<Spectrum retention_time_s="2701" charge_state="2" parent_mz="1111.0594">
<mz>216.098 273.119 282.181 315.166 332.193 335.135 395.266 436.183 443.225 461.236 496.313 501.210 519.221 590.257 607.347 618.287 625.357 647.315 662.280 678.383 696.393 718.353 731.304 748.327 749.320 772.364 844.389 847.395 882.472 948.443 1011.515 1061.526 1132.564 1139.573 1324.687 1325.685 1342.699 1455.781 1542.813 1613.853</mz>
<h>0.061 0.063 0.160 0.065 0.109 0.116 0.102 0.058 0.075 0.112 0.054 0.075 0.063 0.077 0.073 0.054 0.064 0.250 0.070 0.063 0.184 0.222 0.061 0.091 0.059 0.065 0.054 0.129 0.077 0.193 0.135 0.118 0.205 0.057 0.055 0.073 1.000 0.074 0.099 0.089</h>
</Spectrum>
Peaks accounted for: internal-NT (216.098) | internal-GNT (273.119) | internal-PIA (282.181) | y3-NH3 (315.166) | y3 (332.193) | b3 (335.135) | internal-IPIA (395.266) | b4 (436.183) | y4-H2O (443.225) | y4 (461.236) | internal-PIALT (496.313) | internal-WEQG (501.210) | b5-H2O (519.221) | b6-H2O (590.257) | internal-PIALTE (625.357) | y5 (647.315) | b7-NH3 (662.280) | y6 (718.353) | b8-H2O (748.327) | y7 (847.395) | y8 (948.443) | y9 (1061.526) | y10 (1132.564) | y12-H2O (1324.687) | y12-NH3 (1325.685) | y12 (1342.699) | y13 (1455.781) | y14 (1542.813) | y15 (1613.853)
Best hit: YGNTTAASIPIALTEAWEQGK - firm, 99%
Chemical formula: C99H153N25O33
Theoretical neutral mass: 2220.1063 Da
Mass error: -0.9 ppm
Share of listed intensity explained: 82%
Source protein: Beta-ketoacyl-[acyl-carrier-protein] synthase III (fabH, A5FNC5)
Organism: Flavobacterium johnsoniae

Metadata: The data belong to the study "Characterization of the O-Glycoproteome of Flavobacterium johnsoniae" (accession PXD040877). The analysed material came from Flavobacterium johnsoniae UW101. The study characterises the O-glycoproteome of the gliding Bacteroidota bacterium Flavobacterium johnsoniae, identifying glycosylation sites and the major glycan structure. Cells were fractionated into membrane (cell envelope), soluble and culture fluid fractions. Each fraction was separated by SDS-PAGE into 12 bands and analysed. The sample: strain: UW101; extract: SDS-PAGE gel bands, trypsin digest. Cleavage enzyme: trypsin. Run on Orbitrap Fusion Lumos.